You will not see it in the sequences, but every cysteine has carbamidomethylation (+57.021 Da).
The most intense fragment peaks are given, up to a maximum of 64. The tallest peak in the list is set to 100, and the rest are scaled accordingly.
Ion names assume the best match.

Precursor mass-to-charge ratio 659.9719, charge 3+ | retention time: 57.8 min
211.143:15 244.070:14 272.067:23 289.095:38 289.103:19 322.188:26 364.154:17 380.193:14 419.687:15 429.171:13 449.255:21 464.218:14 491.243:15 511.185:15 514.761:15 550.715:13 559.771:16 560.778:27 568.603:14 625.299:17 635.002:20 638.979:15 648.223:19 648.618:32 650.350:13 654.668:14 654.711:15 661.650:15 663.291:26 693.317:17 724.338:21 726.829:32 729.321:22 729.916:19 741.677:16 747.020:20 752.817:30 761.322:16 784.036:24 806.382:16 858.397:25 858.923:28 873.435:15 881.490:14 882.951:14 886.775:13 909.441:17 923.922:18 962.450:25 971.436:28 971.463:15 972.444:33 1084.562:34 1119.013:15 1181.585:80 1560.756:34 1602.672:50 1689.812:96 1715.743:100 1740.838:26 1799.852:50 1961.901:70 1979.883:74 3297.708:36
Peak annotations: 1689.812 y_13 | 1181.585 y_9 | 1799.852 y_14-H2O | 289.095 b_2 | 1560.756 y_12 | 560.778 b_9++ | 322.188 y_2 | 272.067 b_2-NH3 | 729.321 y_5 | 625.299 b_10++ | 909.441 y_14++ | 380.193 int. IEH
Call: CQEIEHPLLEEYDFR
Confidence in the match: 0.65
Close rivals: CQELEHPLLEEYDFR, probability 0.35
Mass alone cannot separate the I and L versions.

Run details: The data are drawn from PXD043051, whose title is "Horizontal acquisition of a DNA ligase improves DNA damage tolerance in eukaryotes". The specimen is from Adineta vaga. Recorded for this sample: material: whole animal soluble protein extract. The sample was digested using trypsin. MS/MS acquired on timsTOF Pro.